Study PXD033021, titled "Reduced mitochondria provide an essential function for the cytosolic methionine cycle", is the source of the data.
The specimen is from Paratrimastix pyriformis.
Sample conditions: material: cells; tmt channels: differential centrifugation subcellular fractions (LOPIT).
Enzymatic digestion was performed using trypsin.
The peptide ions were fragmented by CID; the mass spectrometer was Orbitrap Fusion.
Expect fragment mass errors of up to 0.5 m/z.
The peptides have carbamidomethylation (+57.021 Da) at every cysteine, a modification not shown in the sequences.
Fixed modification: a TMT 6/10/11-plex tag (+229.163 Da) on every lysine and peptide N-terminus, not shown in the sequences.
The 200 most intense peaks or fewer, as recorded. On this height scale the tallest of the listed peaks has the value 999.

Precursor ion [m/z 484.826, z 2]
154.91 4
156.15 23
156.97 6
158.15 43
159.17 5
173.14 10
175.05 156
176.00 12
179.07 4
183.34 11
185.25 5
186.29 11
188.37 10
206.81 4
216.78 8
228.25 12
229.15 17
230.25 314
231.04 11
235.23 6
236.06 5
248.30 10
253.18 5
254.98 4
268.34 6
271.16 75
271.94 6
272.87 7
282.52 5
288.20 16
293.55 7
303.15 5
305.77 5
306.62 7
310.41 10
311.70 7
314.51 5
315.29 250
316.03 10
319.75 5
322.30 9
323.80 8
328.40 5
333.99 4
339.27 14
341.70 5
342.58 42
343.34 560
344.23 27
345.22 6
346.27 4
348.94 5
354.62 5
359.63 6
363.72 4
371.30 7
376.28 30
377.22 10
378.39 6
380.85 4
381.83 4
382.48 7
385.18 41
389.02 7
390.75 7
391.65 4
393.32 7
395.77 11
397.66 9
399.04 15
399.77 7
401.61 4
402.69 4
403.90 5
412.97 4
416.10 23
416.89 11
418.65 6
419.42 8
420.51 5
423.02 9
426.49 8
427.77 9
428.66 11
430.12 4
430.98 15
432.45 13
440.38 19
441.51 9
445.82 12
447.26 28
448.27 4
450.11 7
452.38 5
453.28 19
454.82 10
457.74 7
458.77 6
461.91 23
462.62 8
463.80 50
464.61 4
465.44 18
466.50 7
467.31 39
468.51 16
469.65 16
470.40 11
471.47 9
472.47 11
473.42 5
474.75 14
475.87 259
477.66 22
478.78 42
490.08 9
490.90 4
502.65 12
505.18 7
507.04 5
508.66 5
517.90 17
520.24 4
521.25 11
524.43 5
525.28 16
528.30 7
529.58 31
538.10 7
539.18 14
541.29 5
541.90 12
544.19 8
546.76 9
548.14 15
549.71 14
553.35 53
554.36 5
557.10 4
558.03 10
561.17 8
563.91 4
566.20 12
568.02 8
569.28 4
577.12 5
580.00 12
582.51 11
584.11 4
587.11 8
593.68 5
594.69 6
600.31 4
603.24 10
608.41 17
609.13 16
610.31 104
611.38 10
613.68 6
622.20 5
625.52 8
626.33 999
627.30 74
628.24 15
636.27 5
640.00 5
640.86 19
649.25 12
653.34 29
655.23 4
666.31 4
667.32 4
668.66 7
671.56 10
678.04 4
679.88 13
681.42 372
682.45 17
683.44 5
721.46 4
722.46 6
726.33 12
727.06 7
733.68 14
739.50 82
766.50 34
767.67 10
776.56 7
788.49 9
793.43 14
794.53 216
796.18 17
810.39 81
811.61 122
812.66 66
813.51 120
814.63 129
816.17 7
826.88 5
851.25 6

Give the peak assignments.
- 175.05: y1 +R
- 416.10: y4 +GAL
- 626.33: y6 +PL
- 343.34: b1 +L
- 553.35: b3 +PL
- 610.31: b4 +G
- 681.42: b5 +A
- 794.53: b6 +L
- 158.15: y1-17
- 271.16: y2-17
- 315.29: a1
- 653.34: a5
- 766.50: a6
- 475.87: parent-18^2+
- 554.36: b3 iso1
- 611.38: b4 iso1
- 627.30: y6 iso1
- 682.45: b5 iso1

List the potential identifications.
LPLGALR (confidence 0.99)

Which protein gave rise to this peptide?
DNA polymerase phi (PAPYR_5822, A0ABQ8UJM9), residues 933 to 939 (not unique: other genes encoding it, 1).

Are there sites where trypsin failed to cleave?
There are none.

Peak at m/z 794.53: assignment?
That peak, m/z 794.53, is b6: the first 6 residues (LPLGAL), charge 1+.